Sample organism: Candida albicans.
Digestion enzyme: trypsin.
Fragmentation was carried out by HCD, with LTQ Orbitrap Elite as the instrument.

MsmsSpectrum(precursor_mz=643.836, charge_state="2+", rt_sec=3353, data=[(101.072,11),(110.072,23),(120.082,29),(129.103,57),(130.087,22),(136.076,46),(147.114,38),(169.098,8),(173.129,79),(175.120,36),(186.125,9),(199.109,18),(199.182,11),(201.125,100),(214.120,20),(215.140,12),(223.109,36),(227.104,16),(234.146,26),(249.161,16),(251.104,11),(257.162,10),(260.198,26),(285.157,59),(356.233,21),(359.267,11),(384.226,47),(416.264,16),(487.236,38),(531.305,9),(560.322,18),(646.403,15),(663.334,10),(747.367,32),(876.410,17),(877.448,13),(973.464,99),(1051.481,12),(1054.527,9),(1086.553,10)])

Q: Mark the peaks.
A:
Q immonium 101.072
a2 173.129
y1 175.120
b2 201.125
y3 416.264
y8++ 487.236
y6 747.367
y7 876.410
y8 973.464
y9 1086.553

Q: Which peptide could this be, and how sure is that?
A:
1. TVIPESEDQLR 99%

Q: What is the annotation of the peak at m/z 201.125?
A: m/z 201.125, ion b2, the first 2 residues (TV), charge 1+.

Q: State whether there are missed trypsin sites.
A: Zero.